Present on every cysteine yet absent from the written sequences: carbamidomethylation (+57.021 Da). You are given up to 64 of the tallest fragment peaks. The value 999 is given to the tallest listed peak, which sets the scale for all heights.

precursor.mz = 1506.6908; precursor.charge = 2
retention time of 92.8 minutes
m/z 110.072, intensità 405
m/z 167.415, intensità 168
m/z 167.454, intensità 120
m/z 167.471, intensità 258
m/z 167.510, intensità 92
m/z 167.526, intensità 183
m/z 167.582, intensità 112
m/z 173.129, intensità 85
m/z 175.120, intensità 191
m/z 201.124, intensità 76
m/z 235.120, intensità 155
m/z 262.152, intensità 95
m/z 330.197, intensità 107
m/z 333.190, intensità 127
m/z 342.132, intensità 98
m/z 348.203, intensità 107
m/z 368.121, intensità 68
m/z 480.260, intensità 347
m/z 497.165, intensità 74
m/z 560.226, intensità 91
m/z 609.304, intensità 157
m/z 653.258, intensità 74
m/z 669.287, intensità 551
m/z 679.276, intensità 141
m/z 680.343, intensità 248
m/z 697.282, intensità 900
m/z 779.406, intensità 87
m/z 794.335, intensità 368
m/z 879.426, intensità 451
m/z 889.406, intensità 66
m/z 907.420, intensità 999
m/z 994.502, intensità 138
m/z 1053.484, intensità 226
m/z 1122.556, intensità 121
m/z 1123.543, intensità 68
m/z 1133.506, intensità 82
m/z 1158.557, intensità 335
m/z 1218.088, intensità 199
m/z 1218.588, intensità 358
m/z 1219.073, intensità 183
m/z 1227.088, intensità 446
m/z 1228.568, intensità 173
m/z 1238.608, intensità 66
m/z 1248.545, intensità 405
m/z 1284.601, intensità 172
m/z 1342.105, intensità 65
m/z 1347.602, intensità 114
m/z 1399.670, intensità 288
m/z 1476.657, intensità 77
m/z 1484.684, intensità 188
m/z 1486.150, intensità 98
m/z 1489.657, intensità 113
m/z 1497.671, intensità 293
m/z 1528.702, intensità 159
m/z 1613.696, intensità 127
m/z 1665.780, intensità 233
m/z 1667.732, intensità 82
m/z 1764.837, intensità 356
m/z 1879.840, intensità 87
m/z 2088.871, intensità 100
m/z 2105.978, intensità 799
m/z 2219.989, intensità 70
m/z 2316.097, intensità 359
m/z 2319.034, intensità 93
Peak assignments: y1+ (175.120) | y2+ (262.152) | y3+ (333.190) | y4+ (480.260) | y5+ (609.304) | y6+ (680.343) | y7+ (779.406) | y9+ (994.502) | y10+ (1122.556) | y12+ (1399.670) | y13+ (1528.702) | y14+ (1665.780) | y15+ (1764.837) | y16+ (1879.840) | y18+ (2105.978) | y18++ (1053.484) | y20+ (2316.097) | y20++ (1158.557) | y21++ (1227.088) | y22++ (1284.601) | y23++ (1342.105) | b2+ (201.124) | b5+ (560.226) | b6+ (697.282) | b7+ (794.335) | b8+ (907.420) | b10+ (1133.506) | b11+ (1248.545) | b12+ (1347.602) | b13+ (1484.684) | b14+ (1613.696) | y21-H2O++ (1218.088) | y21-NH3++ (1218.588) | b6-H2O+ (679.276) | b8-H2O+ (889.406) | a2+ (173.129) | a6+ (669.287) | a8+ (879.426) | precursor-H2O++ (1497.671) | internal HP (235.120) | internal PED (342.132) | internal HPI (348.203) | internal DDH (368.121) | internal EDDH (497.165) | imm(H) (110.072)
First choice: TVEDDHPIPEDVHENYQNTVAEFASR (firm, 99%)
Mods: none; Molecular formula: C129H190N36O48; Calculated mass: 3011.3533 Da; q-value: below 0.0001; Neutral mass: 3011.367 Da; Order not shown by the fragments: T1-V2, P9-E10, N15-Y16, N18-T19

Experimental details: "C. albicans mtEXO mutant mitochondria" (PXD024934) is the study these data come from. Organism: Candida albicans. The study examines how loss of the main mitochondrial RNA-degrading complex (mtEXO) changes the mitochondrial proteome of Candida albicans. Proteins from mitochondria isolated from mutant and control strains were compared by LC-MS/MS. Conditions of this sample: material: isolated mitochondria; extract: FASP trypsin digest. Proteins were subjected to digestion with trypsin. Fragment spectra were generated by HCD and measured on LTQ Orbitrap Elite.